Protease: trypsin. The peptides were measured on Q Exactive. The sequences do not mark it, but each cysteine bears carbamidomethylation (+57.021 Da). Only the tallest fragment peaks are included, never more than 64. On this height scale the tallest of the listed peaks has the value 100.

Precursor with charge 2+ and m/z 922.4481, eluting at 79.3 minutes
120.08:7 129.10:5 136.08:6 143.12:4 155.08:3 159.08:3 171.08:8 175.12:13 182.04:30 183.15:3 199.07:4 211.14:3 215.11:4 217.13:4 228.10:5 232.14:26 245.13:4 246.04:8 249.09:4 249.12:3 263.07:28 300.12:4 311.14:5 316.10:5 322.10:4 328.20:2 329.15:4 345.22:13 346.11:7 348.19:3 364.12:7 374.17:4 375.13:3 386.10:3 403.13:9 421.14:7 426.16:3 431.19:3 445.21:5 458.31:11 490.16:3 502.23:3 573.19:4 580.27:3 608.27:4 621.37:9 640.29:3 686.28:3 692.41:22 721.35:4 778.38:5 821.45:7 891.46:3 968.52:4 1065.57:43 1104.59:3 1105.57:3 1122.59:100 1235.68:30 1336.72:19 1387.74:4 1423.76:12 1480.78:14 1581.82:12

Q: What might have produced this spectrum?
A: DM[+15.9949]TGSTLGPFEAYLIGR (confident)

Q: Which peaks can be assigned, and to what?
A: 1122.59 [y10] | 1065.57 [y9] | 1235.68 [y11] | 263.07 [b2] | 232.14 [y2] | 692.41 [y6] | 1336.72 [y12] | 1480.78 [y14] | 345.22 [y3] | 175.12 [y1] | 1423.76 [y13] | 1581.82 [y15] | 458.31 [y4] | 403.13 [b4-H2O] | 621.37 [y5] | 346.11 [b3-H2O] | 821.45 [y7] | 421.14 [b4] | 364.12 [b3] | 120.08 [imm. F] | 136.08 [imm. Y] | 445.21 [int PFEA] | 217.13 [int PF-CO] | 374.17 [int PFE] | 249.09 [int M[+15.9949]T] | 199.07 [b2-CH4SO] | 300.12 [b3-CH4SO] | 245.13 [int PF] | 721.35 [int PFEAYL] | 215.11 [y2-NH3] | 608.27 [int PFEAY] | 968.52 [y8] | 1104.59 [y10-H2O] | 490.16 [b5-H2O] | 1105.57 [y10-NH3] | 155.08 [int GP] | 159.08 [int TG] | 348.19 [int AYL] | 328.20 [y3-NH3]

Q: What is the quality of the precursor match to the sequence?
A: Calculated m/z 922.4484 implies an error of -0.3 ppm.

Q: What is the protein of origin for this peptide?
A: L-methionine gamma-lyase (megL, Q73KL7), residues 243 to 259.

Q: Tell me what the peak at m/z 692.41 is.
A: Ion: y6. m/z: 692.41. Corresponds to the last 6 residues (AYLIGR), charge 1+.

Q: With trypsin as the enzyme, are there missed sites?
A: It has none.